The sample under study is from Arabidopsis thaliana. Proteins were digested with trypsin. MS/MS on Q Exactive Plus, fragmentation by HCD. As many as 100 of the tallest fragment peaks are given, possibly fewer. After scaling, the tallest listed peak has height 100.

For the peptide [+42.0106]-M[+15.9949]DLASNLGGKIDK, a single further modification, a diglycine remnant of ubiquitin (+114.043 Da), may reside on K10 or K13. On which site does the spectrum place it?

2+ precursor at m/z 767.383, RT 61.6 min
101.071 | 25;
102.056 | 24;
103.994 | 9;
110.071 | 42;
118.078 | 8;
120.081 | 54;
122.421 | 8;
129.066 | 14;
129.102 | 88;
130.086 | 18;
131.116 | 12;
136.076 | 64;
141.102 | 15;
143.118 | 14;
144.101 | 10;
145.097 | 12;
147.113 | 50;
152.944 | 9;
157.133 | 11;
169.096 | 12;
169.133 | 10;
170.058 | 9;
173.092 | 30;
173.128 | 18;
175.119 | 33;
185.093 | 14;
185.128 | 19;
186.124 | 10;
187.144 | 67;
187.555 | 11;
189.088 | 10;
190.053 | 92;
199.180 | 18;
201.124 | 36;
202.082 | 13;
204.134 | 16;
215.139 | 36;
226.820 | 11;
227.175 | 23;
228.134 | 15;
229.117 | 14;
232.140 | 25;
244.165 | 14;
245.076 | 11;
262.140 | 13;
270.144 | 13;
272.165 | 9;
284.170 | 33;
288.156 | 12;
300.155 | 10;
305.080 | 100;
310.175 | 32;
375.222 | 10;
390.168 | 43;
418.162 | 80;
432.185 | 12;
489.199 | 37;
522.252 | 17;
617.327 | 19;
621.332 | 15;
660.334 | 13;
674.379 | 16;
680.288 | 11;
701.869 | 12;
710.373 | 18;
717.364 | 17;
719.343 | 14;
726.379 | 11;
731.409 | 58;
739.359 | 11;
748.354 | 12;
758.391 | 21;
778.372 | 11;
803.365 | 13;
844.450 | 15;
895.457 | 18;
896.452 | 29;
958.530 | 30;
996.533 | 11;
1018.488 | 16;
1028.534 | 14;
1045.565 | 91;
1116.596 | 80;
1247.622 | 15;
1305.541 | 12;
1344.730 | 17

Looking at y1+ at 147.113, y2+ at 262.140 and y3+ at 375.222, the match is with K10, not with K13. The site is K10, and the peptide is written [+42.0106]-M[+15.9949]DLASNLGGK[+114.0429]IDK.

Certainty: 99%
Marked peaks:
mz,ion
147.113,y1+
262.140,y2+
375.222,y3+
674.379,y5+
731.409,y6+
958.530,y8+
1045.565,y9+
1116.596,y10+
1344.730,y12+
190.053,b1+
305.080,b2+
418.162,b3+
489.199,b4+
803.365,b7+
129.102,y1-H2O+
130.086,y1-NH3+
1028.534,y9-NH3+
739.359,b7-CH4SO+
390.168,a3+
758.391,precursor-H2O++
228.134,int. LGG
300.155,int. DLA